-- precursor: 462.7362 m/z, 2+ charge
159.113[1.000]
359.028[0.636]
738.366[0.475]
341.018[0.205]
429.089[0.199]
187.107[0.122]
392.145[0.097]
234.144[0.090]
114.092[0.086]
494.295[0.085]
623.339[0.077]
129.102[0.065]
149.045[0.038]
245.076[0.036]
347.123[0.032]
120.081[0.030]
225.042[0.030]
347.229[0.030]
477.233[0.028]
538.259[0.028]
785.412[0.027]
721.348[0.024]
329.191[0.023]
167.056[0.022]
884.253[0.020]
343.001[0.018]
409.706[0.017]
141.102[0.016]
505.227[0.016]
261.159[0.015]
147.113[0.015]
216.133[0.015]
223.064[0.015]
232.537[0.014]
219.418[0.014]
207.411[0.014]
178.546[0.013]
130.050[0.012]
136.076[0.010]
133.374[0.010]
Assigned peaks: 120.081 (immonium F), 129.102 (y1-H2O), 147.113 (y1), 159.113 (a2), 187.107 (b2), 216.133 (y2-H2O), 234.144 (y2), 245.076 (int(N[+0.9840]E)), 261.159 (int(FL)), 347.229 (y3), 392.145 (int(N[+0.9840]EF)), 477.233 (int(EFLS)), 494.295 (y4), 505.227 (int(N[+0.9840]EFL)), 623.339 (y5), 738.366 (y6)
Top candidate: SVN[+0.9840]EFLSK (very high, 99%)
Modified residues: deamidation on N3 | Explained intensity: 59% | Cleavages seen: 6 of 7 | Neutral mass: 923.458 Da | Stretches of unproven order: S1-V2

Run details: This one is from Homo sapiens. Digestion: trypsin. The experiment used HCD for fragmentation.